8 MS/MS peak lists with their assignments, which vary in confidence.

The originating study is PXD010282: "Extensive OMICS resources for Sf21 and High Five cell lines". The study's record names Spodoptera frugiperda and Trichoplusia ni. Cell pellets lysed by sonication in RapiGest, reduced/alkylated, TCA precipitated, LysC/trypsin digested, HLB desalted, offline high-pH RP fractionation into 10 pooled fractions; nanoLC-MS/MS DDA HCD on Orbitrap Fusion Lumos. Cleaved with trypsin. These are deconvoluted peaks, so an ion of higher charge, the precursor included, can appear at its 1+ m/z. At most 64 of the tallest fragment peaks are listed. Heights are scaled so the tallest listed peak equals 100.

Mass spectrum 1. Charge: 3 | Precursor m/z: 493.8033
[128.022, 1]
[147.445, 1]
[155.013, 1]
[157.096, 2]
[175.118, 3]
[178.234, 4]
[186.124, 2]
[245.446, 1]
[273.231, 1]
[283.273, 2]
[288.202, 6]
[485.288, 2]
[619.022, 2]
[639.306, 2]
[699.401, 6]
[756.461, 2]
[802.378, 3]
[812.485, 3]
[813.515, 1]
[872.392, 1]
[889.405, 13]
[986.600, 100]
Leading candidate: none found

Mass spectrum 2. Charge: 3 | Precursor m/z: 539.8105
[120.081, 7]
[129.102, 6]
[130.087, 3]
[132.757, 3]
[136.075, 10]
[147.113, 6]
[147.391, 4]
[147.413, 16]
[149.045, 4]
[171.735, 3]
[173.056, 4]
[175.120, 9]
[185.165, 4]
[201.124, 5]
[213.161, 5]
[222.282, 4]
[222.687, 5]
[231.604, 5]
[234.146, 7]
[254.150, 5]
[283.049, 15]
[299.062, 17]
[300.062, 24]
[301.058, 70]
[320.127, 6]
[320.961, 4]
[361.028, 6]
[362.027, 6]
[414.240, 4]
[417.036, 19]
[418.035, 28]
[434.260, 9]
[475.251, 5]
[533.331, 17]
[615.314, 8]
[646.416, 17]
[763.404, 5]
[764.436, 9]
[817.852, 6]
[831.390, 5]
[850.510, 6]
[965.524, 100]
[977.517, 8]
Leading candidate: unassigned

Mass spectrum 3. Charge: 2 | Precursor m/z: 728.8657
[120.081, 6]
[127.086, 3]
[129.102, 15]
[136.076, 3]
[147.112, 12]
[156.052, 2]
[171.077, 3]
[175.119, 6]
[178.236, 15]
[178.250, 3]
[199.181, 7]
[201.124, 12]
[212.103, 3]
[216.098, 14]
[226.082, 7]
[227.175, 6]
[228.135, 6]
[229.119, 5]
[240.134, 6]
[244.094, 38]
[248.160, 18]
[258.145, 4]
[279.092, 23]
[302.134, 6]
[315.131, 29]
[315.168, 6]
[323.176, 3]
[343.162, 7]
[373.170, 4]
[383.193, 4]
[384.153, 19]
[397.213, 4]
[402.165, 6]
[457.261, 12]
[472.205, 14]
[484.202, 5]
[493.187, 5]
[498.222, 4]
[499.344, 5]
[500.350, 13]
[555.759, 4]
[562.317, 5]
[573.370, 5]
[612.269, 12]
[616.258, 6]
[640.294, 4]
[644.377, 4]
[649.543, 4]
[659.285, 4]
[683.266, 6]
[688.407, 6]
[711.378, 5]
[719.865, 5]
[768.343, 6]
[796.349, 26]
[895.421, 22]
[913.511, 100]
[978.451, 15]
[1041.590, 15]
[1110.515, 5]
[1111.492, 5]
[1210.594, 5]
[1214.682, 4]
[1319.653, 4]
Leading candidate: none found

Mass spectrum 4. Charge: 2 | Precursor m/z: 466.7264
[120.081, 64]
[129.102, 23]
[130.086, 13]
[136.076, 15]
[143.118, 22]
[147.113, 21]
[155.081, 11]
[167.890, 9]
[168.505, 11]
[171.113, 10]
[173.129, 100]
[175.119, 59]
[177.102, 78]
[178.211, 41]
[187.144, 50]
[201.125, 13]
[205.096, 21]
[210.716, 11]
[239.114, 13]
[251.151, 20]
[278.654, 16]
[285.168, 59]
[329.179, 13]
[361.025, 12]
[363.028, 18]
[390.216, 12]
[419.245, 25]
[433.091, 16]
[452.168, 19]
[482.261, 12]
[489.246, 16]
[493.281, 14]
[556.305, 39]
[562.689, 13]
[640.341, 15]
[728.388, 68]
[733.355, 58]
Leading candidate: not identified

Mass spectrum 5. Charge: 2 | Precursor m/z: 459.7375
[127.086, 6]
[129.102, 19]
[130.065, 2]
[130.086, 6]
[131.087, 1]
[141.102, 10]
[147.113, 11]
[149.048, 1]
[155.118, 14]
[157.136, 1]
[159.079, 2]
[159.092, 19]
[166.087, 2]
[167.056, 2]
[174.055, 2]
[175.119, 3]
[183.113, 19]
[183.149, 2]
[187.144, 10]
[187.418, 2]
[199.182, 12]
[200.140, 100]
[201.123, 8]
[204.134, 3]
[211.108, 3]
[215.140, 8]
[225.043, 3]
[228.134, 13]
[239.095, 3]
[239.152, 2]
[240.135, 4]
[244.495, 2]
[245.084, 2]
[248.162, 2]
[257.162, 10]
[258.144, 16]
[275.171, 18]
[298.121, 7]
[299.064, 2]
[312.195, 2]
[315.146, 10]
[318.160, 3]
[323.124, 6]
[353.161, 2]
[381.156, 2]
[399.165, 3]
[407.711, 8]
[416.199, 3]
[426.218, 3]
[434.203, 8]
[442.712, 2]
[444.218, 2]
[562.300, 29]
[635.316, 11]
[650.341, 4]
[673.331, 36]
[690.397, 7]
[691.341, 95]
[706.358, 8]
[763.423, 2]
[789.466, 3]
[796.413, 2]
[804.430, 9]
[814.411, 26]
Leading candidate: NIETWQK
Estimated probability: 85%
Close rivals: none of these 15%
PTMs: none
Elemental formula: C41H63N11O13
Precursor mass error: -0.3 ppm
Bond coverage: 5 of 6
Order taken from the database: T4-W5
Annotated peaks:
- 129.102: y1-H2O
- 130.086: y1-NH3
- 147.113: y1
- 159.092: imm W
- 200.140: a2
- 211.108: b2-NH3
- 228.134: b2
- 257.162: y2-H2O
- 258.144: y2-NH3
- 275.171: y2
- 315.146: internal WQ
- 562.300: y4
- 673.331: y5-H2O
- 691.341: y5
- 804.430: y6

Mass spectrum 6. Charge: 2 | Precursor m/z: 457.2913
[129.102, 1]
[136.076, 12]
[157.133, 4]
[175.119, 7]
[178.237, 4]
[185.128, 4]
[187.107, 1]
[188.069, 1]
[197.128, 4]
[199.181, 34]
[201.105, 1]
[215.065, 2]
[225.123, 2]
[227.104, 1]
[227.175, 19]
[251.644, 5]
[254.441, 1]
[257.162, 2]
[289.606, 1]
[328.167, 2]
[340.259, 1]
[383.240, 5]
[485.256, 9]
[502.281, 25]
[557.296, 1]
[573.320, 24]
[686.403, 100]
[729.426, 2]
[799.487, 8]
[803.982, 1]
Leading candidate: none found

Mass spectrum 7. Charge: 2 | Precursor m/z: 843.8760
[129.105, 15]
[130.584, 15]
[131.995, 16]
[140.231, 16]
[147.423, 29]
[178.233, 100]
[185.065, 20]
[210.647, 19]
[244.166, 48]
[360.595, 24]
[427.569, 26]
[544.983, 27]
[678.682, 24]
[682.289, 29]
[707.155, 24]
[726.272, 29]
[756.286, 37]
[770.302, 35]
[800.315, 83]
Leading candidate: no confident match

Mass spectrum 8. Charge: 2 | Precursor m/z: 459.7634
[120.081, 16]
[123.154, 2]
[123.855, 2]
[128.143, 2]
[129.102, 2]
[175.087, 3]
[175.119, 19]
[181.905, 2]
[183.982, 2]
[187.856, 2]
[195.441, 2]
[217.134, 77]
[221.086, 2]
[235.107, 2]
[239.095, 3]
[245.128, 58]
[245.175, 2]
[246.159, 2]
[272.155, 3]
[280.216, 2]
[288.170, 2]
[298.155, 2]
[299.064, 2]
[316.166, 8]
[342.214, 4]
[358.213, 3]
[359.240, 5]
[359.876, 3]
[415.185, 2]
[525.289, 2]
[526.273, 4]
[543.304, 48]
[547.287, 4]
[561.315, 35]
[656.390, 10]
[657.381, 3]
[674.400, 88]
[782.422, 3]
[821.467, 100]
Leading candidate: unknown